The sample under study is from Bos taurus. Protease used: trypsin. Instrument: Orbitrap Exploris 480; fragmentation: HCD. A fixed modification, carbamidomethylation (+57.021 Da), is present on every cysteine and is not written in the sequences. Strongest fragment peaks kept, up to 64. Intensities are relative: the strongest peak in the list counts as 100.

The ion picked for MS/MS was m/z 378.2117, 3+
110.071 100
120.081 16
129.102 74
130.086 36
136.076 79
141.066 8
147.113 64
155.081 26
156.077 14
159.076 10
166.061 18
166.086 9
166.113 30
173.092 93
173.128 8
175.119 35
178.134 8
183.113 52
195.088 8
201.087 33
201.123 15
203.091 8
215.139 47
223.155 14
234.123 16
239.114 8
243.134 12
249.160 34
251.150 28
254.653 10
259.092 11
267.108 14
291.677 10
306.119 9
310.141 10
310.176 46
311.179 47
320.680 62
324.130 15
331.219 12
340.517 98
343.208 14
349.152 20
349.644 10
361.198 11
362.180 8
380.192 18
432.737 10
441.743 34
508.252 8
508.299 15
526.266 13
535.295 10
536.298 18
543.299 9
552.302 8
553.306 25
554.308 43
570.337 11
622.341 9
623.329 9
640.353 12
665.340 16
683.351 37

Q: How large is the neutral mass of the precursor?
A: A neutral mass of 1131.613 Da follows from (m/z − 1.00728) × 3.

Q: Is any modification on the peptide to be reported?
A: No, there is none to report.

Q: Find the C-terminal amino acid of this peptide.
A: It is arginine (R).

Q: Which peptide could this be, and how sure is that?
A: LHEIPPDRR
Confidence in the match: 0.99

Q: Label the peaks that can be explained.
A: 175.119 = y1; 331.219 = y2; 166.113 = y2^2; 543.299 = y4; 640.353 = y5; 320.680 = y5^2; 441.743 = y7^2; 340.517 = y8^3; 251.150 = b2; 380.192 = b3; 622.341 = y5-H2O; 623.329 = y5-NH3; 432.737 = y7-H2O^2; 362.180 = b3-H2O; 223.155 = a2; 310.141 = int(PPD); 110.071 = imm H